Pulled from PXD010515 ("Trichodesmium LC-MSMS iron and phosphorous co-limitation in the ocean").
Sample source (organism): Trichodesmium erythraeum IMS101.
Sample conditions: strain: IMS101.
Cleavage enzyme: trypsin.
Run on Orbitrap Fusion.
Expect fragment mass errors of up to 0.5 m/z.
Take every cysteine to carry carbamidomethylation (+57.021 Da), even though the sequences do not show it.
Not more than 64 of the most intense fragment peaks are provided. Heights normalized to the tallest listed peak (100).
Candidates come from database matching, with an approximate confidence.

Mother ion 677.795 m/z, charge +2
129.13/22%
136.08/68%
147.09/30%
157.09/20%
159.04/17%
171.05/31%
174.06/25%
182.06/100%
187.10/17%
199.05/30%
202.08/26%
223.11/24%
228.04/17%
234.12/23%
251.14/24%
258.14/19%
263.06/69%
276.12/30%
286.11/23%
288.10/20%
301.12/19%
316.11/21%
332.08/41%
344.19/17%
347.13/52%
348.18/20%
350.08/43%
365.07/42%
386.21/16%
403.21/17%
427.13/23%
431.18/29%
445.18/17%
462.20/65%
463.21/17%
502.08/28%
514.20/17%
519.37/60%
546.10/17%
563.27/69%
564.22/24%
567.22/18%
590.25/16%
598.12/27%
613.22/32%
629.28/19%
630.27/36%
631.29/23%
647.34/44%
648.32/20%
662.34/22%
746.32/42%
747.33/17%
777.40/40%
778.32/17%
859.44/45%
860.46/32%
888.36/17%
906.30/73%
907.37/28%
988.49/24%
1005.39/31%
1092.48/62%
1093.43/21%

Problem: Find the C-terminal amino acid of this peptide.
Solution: Lysine [K].

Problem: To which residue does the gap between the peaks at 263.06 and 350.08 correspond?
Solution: Measured gap 87.02 versus residue mass 87.03: a match to serine (S).

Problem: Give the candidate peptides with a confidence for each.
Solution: DM[+15.9949]SVEDVTWEK 0.99

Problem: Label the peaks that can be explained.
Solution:
- y1-H2O, 129.13
- y1, 147.09
- imm(W), 159.04
- y2-H2O, 258.14
- b2, 263.06
- y2, 276.12
- b3-H2O, 332.08
- b3, 350.08
- b4-H2O, 431.18
- y3-NH3, 445.18
- y3, 462.20
- y3 isotope, 463.21
- y4, 563.27
- y4 isotope, 564.22
- y5, 662.34
- y6, 777.40
- y6 isotope, 778.32
- y7-H2O, 888.36
- y7, 906.30
- y7 isotope, 907.37
- y8, 1005.39
- y9, 1092.48
- y9 isotope, 1093.43

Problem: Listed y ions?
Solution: y1, y2, y3, y4, y5, y6, y7, y8 and y9.